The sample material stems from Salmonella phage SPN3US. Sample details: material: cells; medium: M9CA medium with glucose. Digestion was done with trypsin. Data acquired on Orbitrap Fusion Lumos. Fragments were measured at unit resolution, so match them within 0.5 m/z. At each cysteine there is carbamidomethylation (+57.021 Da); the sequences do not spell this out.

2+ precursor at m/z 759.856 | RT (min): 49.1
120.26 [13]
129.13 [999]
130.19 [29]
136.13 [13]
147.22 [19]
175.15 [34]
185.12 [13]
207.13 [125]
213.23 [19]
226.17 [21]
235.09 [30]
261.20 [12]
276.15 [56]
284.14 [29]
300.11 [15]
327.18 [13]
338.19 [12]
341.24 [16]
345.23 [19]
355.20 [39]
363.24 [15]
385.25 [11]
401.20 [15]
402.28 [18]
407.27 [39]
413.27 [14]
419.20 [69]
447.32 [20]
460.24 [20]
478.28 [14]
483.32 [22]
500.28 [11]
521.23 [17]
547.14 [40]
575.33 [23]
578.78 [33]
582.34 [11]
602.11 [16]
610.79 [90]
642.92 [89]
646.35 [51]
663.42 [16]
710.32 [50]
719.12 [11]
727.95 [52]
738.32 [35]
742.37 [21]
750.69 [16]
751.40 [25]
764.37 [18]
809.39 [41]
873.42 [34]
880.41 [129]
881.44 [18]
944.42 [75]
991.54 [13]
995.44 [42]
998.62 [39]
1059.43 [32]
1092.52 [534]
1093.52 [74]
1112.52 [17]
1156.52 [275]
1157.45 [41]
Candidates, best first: {"SFKPDAYYQPM[Oxidation]R": 0.99}
Molecular formula: C69H99N17O20S
From protein: Putative tail sheath protein (SPN3US_0256, G5DEZ9)
Location: 257-268
Precursor neutral mass: 1517.697 Da
Peptide ends: one end was not made by the enzyme
What each peak is: 136.13 -> immonium Y, 175.15 -> y1, 207.13 -> a2, 235.09 -> b2, 419.20 -> y3, 460.24 -> b4, 547.14 -> y4, 575.33 -> b5, 578.78 -> y9^2, 642.92 -> y10^2, 646.35 -> b6, 710.32 -> y5, 809.39 -> b7, 873.42 -> y6, 1059.43 -> y8, 1156.52 -> y9, 1157.45 -> y9 iso1